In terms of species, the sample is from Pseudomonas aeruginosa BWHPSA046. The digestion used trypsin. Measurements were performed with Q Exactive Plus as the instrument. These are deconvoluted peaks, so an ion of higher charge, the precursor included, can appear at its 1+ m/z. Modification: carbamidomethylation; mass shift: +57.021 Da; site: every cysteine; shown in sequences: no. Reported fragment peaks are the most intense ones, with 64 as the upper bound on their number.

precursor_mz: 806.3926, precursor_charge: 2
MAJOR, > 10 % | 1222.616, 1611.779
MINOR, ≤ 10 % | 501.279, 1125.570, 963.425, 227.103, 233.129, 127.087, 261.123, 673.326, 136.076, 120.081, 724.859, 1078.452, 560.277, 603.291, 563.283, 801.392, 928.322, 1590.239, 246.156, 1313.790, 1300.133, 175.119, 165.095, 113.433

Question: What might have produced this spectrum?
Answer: YPEPPNLQGDAPASR
Reliability: 0.99

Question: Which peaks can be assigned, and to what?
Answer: 175.119 y1, 501.279 y5, 673.326 y7, 801.392 y8, 1125.570 y11, 563.283 y11^2+, 1222.616 y12, 724.859 y14^2+, 261.123 b2, 603.291 y12-NH3^2+, 233.129 a2, 1611.779 parent, 227.103 internal PE, 136.076 immonium Y

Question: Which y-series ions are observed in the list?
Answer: y1, y5, y7, y8, y11, y12 and y14.

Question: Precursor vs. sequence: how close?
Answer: The error is +1.1 ppm relative to the theoretical m/z of 806.3917.

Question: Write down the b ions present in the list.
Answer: b2.